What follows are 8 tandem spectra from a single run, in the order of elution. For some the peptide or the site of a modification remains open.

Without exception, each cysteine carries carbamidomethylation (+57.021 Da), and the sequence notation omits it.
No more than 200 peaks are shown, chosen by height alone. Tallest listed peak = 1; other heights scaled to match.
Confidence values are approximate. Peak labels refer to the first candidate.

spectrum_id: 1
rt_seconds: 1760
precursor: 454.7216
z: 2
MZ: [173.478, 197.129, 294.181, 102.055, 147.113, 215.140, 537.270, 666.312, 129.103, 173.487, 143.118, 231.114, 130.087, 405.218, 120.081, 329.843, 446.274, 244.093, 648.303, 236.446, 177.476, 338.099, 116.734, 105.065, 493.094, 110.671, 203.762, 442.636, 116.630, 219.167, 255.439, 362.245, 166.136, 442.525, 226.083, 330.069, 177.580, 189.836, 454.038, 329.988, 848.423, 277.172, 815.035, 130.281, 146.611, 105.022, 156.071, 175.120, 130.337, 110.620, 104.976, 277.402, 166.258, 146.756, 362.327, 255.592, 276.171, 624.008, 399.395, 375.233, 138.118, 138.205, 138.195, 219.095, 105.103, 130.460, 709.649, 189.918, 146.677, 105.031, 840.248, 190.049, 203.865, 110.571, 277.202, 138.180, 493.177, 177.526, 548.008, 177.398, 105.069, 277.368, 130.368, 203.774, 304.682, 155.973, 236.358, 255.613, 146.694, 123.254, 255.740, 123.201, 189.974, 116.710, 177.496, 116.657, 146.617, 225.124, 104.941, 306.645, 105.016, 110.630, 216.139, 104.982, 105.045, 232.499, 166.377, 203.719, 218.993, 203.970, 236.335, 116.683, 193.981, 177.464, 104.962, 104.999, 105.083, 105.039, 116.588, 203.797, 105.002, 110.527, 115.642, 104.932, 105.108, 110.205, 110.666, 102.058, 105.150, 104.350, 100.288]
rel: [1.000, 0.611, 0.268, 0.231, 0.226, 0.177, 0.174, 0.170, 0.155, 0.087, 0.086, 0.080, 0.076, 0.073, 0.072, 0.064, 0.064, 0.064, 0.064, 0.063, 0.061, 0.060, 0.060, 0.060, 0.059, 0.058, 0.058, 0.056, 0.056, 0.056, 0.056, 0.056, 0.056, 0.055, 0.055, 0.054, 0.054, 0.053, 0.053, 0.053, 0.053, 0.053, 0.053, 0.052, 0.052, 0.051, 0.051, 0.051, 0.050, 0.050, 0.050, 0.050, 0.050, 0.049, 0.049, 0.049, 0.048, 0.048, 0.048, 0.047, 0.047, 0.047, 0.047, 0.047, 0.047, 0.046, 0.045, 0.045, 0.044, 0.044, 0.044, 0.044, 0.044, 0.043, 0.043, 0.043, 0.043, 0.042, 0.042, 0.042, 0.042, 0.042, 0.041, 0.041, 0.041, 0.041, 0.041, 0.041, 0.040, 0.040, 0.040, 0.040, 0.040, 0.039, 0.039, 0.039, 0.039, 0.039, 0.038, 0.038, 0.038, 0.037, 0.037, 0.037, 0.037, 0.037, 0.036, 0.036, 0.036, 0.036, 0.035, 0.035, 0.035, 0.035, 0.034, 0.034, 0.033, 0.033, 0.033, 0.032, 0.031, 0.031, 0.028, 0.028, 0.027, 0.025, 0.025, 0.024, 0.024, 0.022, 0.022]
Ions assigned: y1 +K 147.113 | y2 +F 294.181 | y4 +NE 537.270 | y5 +E 666.312 | y1-H2O 129.103 | y1-NH3 130.087 | y2-H2O 276.171 | y3-H2O 405.218 | y5-H2O 648.303 | b2-H2O 225.124 | a1 102.055 | a2 215.140 | imm(F) 120.081
Call: ELENEFK (prob. 70%)

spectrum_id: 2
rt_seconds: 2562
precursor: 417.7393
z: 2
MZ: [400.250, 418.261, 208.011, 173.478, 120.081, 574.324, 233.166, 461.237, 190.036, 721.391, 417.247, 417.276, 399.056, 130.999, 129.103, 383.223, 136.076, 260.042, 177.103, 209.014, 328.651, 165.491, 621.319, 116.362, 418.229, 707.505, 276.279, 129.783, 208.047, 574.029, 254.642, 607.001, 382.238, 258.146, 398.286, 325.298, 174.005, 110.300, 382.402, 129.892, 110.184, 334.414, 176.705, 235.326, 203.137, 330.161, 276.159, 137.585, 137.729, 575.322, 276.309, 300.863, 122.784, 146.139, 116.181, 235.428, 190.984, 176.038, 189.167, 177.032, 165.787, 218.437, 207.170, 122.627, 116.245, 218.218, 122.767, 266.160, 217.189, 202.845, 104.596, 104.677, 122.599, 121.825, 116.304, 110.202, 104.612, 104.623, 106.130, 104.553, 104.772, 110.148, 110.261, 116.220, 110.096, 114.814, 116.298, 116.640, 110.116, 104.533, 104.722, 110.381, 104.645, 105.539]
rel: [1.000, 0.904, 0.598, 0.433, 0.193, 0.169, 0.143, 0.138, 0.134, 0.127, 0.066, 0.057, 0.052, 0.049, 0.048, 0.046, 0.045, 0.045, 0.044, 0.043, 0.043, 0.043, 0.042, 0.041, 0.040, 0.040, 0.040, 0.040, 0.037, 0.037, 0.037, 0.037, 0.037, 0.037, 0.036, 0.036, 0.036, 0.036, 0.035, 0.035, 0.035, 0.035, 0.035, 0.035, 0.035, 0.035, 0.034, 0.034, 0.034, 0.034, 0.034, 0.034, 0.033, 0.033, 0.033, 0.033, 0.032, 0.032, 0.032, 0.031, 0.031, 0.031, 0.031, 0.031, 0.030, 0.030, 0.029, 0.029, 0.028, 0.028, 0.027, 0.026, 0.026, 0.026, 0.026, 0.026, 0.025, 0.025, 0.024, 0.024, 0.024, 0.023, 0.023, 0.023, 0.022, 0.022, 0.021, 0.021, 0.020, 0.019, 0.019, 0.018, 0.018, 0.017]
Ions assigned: y2 +EK 276.159 | y4 +GQ 461.237 | y5 +L 574.324 | y6 +F 721.391 | y1-H2O 129.103 | y2-H2O 258.146 | a2 233.166 | imm(F) 120.081 | y5 isotope 575.322
Call: IFLGQEK (prob. 70%)

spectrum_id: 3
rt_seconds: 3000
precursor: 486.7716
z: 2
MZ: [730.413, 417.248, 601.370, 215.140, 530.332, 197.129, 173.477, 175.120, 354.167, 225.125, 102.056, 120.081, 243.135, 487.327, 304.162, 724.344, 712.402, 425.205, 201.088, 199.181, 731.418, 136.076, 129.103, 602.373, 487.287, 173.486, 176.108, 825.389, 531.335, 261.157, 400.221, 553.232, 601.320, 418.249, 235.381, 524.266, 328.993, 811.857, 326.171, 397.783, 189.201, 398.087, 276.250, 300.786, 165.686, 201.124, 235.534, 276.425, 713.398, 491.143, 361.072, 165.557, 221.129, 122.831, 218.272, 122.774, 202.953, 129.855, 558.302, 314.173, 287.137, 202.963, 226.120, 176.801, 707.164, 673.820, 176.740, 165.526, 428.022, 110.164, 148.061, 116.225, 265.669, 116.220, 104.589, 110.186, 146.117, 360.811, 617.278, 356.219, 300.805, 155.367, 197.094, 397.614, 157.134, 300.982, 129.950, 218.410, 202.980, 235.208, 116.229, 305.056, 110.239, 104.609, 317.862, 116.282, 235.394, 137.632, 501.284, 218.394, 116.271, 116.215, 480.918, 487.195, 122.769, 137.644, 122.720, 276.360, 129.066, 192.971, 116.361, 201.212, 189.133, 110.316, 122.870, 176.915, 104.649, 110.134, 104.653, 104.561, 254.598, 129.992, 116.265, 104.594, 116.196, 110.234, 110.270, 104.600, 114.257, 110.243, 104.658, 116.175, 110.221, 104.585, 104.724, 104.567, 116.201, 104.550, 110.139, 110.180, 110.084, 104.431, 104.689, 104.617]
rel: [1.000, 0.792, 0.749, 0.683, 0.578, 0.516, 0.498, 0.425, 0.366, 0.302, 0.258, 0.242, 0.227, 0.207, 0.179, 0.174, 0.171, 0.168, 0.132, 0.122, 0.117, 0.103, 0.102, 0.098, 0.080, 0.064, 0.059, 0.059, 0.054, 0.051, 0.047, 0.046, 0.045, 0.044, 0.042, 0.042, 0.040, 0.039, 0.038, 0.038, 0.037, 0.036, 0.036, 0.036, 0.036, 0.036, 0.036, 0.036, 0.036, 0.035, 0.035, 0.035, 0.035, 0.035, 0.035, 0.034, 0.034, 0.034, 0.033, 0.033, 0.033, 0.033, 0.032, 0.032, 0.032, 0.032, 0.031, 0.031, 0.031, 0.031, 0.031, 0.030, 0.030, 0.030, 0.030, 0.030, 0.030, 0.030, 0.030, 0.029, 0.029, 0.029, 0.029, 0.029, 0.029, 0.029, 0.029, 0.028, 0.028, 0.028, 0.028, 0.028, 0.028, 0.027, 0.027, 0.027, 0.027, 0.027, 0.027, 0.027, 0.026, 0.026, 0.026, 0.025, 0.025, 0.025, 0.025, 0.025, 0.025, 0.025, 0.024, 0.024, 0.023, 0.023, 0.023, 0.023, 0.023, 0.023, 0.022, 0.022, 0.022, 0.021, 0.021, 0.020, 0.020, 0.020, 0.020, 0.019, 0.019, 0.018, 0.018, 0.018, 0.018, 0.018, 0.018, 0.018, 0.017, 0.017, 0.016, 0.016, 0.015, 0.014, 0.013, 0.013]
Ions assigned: y1 +R 175.120 | y2 +E 304.162 | y3 +L 417.248 | y4 +I 530.332 | y4++ 265.669 | y5 +A 601.370 | y6 +E 730.413 | b2 +EL 243.135 | y2-NH3 287.137 | y3-NH3 400.221 | y6-H2O 712.402 | b2-H2O 225.125 | b3-H2O 354.167 | b4-H2O 425.205 | a1 102.056 | a2 215.140 | internal EA 201.088 | internal LEA 314.173 | internal ILE 356.219 | y3 isotope 418.249 | y4 isotope 531.335 | y5 isotope 602.373 | y6 isotope 731.418
Call: ELEAILER (prob. 95%)
PTMs: none; Share of listed intensity explained: 55%

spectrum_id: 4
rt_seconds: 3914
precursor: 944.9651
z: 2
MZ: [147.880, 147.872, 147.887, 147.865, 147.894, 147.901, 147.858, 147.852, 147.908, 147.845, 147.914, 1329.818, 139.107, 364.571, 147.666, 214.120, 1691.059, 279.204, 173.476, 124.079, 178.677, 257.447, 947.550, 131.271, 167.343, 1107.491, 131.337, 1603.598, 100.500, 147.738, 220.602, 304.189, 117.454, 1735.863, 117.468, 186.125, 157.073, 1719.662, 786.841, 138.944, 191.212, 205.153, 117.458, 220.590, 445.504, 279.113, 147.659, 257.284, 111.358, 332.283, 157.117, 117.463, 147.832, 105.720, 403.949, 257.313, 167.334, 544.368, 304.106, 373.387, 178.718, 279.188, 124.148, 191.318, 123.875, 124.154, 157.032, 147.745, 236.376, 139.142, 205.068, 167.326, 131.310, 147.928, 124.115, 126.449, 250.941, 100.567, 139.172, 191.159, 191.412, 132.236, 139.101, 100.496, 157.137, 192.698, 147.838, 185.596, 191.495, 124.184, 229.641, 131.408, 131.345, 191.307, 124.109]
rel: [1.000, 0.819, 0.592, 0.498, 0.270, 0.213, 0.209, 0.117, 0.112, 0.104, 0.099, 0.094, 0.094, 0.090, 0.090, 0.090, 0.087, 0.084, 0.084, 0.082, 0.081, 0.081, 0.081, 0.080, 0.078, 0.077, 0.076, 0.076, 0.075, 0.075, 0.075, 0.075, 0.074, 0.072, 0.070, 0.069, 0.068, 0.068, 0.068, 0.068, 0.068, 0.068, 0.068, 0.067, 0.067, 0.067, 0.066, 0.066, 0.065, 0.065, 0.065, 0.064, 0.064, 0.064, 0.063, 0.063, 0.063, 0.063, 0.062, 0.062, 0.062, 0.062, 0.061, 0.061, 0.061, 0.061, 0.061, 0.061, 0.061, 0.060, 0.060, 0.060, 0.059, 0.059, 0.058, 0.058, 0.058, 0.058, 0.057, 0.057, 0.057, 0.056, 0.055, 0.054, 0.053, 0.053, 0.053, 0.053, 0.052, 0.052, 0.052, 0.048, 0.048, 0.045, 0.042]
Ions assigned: y10 1107.491 | b2 +NV 214.120 | a2 186.125
Call: NVLPLSSASGYDGQPPMR (prob. 45%)

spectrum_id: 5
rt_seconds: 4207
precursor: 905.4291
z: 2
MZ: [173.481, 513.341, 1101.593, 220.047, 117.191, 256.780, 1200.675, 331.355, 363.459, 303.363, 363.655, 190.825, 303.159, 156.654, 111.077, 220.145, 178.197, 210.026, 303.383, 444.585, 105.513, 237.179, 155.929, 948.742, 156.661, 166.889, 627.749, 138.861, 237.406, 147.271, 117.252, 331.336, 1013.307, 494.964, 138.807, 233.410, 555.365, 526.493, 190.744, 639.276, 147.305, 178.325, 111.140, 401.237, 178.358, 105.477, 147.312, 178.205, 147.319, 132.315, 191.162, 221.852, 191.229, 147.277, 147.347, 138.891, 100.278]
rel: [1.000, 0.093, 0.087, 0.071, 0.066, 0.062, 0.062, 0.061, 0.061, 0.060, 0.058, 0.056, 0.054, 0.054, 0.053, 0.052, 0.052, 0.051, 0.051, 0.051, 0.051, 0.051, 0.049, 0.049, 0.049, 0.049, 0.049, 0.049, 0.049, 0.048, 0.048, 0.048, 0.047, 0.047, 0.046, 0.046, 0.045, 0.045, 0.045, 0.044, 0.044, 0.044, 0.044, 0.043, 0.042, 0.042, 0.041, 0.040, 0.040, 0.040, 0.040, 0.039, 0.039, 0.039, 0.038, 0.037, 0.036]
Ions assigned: none made
Call: unidentified

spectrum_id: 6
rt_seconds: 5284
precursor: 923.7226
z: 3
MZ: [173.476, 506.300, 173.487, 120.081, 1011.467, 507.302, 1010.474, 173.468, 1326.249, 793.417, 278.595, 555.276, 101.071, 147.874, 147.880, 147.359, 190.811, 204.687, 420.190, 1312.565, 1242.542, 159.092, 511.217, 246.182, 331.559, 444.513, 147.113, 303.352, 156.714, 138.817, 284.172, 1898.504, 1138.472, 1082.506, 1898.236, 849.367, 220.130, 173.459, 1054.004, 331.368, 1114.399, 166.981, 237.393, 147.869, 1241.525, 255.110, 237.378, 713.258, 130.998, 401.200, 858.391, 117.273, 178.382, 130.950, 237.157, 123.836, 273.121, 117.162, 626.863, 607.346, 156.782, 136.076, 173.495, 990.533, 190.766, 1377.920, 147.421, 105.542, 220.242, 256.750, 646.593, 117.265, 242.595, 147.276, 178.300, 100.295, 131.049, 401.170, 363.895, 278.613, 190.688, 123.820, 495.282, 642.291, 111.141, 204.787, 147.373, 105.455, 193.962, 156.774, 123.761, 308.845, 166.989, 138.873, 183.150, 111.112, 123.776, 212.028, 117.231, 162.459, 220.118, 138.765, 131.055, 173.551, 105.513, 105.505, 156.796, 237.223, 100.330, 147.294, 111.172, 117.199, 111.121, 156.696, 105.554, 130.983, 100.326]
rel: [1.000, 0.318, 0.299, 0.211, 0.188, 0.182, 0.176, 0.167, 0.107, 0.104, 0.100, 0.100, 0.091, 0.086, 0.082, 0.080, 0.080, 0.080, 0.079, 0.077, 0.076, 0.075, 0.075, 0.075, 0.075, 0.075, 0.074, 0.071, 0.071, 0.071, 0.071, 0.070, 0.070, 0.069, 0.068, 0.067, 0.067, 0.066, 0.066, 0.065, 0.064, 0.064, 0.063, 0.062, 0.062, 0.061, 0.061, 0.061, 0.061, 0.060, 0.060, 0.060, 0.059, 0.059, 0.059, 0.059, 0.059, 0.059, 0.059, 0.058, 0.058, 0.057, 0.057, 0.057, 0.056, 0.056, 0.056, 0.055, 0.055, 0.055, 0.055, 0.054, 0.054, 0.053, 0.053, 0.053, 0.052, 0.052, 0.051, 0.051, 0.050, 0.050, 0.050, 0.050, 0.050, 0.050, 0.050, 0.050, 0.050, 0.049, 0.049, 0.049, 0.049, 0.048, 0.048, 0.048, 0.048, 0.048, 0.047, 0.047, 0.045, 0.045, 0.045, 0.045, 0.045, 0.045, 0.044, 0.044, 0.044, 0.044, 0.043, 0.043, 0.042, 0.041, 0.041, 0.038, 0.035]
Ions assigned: y1 +K 147.113 | y2 +H 284.172 | b5 511.217 | b11 1312.565 | y4-NH3++ 273.121 | imm(Q) 101.071 | imm(F) 120.081 | imm(Y) 136.076
Call: (pyro)-QSPNTLYCHDLATFEDCATYDHK (prob. 35%)

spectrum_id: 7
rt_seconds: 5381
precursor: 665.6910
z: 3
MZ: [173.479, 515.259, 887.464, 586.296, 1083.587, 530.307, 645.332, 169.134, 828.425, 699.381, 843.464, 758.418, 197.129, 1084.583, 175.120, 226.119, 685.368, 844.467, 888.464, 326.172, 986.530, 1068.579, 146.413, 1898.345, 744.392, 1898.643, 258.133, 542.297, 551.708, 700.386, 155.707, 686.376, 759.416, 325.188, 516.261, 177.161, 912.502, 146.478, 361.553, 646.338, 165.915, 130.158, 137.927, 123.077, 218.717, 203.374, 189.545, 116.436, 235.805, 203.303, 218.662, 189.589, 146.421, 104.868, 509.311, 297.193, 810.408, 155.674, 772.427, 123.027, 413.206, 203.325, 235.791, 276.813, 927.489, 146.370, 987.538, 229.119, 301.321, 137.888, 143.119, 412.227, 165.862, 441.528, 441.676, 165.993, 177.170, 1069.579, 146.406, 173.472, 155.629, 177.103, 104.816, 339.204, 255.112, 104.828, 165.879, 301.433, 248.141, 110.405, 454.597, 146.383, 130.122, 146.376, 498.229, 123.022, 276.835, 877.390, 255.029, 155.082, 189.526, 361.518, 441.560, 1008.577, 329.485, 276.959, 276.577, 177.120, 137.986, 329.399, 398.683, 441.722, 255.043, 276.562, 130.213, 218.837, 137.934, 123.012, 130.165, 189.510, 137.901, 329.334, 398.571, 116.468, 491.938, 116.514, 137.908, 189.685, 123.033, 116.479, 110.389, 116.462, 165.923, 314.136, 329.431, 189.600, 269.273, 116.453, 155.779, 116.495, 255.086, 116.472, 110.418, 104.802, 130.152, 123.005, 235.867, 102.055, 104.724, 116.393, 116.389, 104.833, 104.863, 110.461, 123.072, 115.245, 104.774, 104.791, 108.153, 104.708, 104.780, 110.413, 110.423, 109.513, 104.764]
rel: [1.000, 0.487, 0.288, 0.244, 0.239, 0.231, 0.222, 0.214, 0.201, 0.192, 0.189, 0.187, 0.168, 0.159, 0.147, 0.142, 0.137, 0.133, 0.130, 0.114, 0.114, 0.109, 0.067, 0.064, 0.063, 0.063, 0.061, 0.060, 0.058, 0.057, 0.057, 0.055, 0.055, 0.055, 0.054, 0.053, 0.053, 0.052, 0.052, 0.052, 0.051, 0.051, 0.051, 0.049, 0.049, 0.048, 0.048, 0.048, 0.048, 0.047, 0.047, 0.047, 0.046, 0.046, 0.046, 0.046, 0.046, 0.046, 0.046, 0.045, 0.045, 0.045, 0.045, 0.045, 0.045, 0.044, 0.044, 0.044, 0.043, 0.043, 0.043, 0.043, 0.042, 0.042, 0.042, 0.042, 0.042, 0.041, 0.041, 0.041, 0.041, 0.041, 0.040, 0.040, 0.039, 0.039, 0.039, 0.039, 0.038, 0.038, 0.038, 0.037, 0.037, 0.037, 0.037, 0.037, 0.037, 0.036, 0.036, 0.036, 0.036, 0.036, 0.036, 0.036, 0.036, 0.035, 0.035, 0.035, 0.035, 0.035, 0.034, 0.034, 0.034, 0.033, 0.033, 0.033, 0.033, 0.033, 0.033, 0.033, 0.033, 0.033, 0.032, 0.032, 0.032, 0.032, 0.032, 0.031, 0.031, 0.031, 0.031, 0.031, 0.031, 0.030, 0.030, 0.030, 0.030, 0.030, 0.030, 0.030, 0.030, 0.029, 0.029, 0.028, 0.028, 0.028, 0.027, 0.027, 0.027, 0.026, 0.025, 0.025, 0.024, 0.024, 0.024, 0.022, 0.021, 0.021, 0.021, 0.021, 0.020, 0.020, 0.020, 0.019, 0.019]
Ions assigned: y1 +R 175.120 | y5 515.259 | y5++ 258.133 | y6 +A 586.296 | y7 +L 699.381 | y8 +E 828.425 | y9 +V 927.489 | b2 +VP 197.129 | b4 +SE 413.206 | b7 +VLF 772.427 | b8 +A 843.464 | b11 +PGA 1068.579 | y5-NH3 498.229 | y8-H2O 810.408 | a2 169.134 | internal APG 226.119 | internal PSE 314.136 | internal PGAV 325.188 | internal LAPG 339.204 | imm(E) 102.055 | y5 isotope 516.261 | y7 isotope 700.386 | b8 isotope 844.467 | b11 isotope 1069.579
Call: VPSEVLFAPGAVELAPGADR (prob. 99%)
PTMs: none; Share of listed intensity explained: 27%

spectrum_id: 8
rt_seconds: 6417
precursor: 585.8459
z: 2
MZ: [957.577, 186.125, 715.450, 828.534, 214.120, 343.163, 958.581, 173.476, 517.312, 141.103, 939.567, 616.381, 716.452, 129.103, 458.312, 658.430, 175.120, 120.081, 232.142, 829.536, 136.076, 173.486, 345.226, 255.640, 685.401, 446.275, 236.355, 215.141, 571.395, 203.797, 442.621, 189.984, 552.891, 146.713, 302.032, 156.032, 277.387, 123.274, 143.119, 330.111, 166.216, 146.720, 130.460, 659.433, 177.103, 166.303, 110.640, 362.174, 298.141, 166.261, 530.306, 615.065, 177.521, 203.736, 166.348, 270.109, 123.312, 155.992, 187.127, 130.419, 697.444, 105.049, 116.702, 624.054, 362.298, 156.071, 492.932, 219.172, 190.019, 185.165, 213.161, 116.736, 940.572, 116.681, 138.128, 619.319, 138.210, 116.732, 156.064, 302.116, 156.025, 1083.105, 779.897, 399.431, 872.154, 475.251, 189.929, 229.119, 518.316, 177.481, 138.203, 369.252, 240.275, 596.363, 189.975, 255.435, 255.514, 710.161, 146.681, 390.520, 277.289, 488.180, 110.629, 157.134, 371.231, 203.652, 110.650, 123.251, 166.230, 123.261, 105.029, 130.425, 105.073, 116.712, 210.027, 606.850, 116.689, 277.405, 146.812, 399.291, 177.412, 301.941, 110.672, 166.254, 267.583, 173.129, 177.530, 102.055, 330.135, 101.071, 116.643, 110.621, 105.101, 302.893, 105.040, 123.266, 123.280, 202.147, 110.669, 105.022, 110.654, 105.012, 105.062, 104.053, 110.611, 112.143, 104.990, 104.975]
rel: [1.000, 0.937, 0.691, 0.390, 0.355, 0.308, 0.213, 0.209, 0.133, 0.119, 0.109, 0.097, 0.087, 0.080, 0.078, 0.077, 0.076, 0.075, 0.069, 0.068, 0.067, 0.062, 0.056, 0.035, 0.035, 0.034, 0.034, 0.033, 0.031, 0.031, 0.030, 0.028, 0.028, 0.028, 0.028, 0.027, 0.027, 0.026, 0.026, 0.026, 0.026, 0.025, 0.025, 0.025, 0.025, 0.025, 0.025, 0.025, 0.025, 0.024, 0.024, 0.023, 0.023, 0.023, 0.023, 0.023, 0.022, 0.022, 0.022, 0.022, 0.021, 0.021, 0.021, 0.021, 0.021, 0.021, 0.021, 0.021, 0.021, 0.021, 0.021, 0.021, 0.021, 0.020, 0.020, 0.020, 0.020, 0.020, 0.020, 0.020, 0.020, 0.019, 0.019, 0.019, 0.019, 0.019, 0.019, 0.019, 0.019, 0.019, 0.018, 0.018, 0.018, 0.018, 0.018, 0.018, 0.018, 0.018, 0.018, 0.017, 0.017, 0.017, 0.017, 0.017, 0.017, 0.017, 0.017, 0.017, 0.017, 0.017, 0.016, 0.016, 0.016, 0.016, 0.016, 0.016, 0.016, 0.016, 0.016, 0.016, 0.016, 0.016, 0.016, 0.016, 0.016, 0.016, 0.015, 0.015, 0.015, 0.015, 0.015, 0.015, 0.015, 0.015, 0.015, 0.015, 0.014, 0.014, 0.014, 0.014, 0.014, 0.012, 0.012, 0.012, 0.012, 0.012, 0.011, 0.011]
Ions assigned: none made
Call: unidentified

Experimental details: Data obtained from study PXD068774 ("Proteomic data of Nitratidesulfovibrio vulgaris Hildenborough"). Sample species: Nitratidesulfovibrio vulgaris str. Hildenborough. Recorded for this sample: strain: Hildenborough DSM 644; material: whole cell pellet; treatment: no sulfamethoxazole; dose: 0 µM; medium: hydrogen, acetate, sulfate; time: day 31, late stationary phase; extract: tryptic digest of crude extract. Protein digestion was performed with trypsin. Measured on Orbitrap Fusion (HCD).